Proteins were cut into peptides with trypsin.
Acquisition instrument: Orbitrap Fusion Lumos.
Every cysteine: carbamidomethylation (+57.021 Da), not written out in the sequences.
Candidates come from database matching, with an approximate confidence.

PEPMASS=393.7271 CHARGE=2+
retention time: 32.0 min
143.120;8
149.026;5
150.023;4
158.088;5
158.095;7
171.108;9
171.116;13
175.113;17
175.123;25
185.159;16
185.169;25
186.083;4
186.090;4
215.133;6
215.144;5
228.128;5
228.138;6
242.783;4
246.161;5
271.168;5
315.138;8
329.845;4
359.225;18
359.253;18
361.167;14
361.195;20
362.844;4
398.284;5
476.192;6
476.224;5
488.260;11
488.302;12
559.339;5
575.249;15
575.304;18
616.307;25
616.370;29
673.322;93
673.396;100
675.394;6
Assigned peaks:
a2 143.120
y1-NH3 158.095
b2 171.116
y1 175.123
b3 228.138
y2 246.161
y5-H2O++ 271.168
y4 488.302
y5 559.339
Potential peptides:
  IGGALEAR (confidence 90%)
Modified residues: none | Calculated mass: 785.4396 Da | Backbone bonds with an ion: 5 of 7 | Neutral mass: 785.440 Da | Stretches of unproven order: I1-G2, L5-E6